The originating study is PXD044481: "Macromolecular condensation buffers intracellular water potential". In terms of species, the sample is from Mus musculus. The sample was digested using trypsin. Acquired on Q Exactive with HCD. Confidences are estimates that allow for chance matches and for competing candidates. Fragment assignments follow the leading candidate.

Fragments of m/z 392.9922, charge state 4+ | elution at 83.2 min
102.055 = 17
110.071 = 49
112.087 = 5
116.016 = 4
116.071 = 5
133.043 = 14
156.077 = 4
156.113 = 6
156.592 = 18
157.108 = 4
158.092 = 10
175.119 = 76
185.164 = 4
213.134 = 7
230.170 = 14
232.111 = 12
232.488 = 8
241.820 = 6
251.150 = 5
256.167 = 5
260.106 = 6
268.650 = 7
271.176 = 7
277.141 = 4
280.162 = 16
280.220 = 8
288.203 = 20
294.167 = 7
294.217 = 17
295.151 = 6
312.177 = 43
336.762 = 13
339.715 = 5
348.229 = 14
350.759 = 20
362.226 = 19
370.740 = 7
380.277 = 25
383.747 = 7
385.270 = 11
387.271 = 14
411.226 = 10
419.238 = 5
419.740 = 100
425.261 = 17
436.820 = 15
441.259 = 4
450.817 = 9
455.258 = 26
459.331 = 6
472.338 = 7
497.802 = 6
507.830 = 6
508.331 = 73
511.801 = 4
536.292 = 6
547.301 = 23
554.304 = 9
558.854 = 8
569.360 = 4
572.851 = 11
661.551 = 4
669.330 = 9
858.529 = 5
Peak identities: 175.119 y1; 312.177 y2; 156.592 y2(2+); 425.261 y3; 213.134 y3(2+); 554.304 y4; 669.330 y5; 294.217 b1(2+); 350.759 b2(2+); 450.817 b4(2+); 508.331 b5(2+); 572.851 b6(2+); 157.108 y1-18; 158.092 y1-17; 294.167 y2-18; 295.151 y2-17; 536.292 y4-18; 268.650 y4-18(2+); 385.270 b3-18(2+); 251.150 int(LH); 102.055 imm E; 110.071 imm H; 112.087 imm R-17; 230.170 intact tag
Sequences that fit:
1) [TMT6plex]-K[TMT6plex]LSLDELHR [almost certain]
PTMs: a TMT 6/10/11-plex tag on the N-terminus and a TMT 6/10/11-plex tag on K1
Calculated monoisotopic mass: 1567.9452 Da
Precursor mass error: -3.5 ppm
Explained intensity: 49%
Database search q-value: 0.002
Protein's organism: Mus musculus
Precursor neutral mass: 1567.940 Da
Stretches of unproven order: S3-L4